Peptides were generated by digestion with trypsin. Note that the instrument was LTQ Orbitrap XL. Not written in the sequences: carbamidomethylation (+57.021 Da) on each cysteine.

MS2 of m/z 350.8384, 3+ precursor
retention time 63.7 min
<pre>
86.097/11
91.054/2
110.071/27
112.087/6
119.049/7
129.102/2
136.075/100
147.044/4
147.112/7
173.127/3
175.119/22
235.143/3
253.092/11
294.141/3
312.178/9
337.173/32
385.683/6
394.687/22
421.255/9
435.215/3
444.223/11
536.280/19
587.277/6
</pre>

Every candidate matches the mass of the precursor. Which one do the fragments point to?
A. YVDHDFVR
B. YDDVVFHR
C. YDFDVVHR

Selected: A, YVDHDFVR. Tally of matched b and y ions: 6 for A, 3 for B and 3 for C.

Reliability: very high, 99%
Peak assignments: 110.071 (imm H); 112.087 (imm R-NH3); 136.075 (imm Y); 175.119 (y1); 235.143 (a2); 253.092 (internal DH); 337.173 (y5^2+); 385.683 (y6-H2O^2+); 394.687 (y6^2+); 421.255 (y3); 435.215 (y7-H2O^2+); 444.223 (y7^2+); 536.280 (y4)